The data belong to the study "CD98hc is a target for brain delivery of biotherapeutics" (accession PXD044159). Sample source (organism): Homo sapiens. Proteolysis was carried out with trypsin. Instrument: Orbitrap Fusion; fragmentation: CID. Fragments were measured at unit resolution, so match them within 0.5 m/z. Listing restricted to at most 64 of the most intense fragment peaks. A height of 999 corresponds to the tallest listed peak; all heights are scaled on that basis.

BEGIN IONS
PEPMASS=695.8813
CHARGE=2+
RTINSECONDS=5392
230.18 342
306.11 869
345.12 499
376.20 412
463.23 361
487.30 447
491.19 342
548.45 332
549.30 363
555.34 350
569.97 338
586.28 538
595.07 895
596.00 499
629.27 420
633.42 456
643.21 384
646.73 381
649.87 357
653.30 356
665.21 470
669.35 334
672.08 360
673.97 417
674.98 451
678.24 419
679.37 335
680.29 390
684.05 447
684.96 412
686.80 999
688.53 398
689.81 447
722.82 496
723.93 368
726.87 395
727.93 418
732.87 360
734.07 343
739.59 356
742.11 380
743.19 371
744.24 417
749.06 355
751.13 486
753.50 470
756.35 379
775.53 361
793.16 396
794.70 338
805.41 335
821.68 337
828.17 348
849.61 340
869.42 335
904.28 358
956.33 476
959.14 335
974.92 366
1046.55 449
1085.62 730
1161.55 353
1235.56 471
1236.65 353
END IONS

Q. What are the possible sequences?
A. [TMT6plex]-DAAVGTLVEMR
Confidence: very high
Also possible: none found

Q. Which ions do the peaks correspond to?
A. y(2) = 306.11, b(1) = 345.12, b(3) = 487.30, b(4) = 586.28, precursor-H2O 2+ = 686.80, y(7) = 805.41, y(10) = 1046.55, b(9) = 1085.62